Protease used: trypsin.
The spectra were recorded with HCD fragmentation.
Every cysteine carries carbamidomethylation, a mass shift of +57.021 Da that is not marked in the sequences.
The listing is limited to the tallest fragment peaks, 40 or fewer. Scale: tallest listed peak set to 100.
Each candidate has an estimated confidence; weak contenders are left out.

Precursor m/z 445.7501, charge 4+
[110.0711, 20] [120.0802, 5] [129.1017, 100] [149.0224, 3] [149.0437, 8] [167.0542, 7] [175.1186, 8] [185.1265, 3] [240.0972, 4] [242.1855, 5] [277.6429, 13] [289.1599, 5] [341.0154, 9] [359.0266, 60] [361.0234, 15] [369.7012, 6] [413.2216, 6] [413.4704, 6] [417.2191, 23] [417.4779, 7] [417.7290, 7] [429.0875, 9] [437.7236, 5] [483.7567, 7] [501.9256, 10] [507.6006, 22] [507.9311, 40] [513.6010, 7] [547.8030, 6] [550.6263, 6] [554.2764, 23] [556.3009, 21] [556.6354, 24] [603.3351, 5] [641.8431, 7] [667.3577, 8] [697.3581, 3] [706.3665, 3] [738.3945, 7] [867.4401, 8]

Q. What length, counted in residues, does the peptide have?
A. Length: 15 residues.

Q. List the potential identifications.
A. LKQQSTKVEALHQNR, near certain

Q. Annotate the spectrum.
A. 110.0711 (imm(H)), 175.1186 (y1), 242.1855 (b2), 277.6429 (y4^2), 289.1599 (y2), 369.7012 (y6^2), 417.2191 (y3), 417.4779 (y14^4), 417.7290 (y14^4+i), 483.7567 (y8^2), 513.6010 (y13^3), 547.8030 (y9^2), 554.2764 (y4), 556.3009 (y14^3), 556.6354 (y14^3+i), 641.8431 (y11^2), 667.3577 (y5), 697.3581 (y12-NH3^2), 738.3945 (y6), 867.4401 (y7)